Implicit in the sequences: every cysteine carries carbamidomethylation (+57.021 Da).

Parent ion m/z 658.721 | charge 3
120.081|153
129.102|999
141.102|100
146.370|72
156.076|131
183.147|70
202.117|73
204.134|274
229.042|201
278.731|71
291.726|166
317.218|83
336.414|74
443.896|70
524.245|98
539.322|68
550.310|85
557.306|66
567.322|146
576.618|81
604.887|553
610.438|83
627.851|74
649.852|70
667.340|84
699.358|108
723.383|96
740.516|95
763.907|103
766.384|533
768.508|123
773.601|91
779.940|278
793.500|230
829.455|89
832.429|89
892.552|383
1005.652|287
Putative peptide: KNAHVTDPRVVDLLVIKG
Posterior probability: 90%
PTMs: none
Chemical formula: C88H152N26O25
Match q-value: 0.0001
Residues the ladder does not order: K1-V5, T6-D7, P8-L14, K17-G18
Fragment ions: 604.887 = y11 2+, 766.384 = b7, 779.940 = b14 2+, 204.134 = y2, 567.322 = internal PRVVD, 550.310 = b5, 317.218 = y3

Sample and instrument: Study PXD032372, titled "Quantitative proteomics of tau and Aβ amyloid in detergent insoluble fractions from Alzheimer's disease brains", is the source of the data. Species of origin: Homo sapiens. Proteins were subjected to digestion with Lys-N. Recorded with HCD fragmentation (instrument: Orbitrap Eclipse).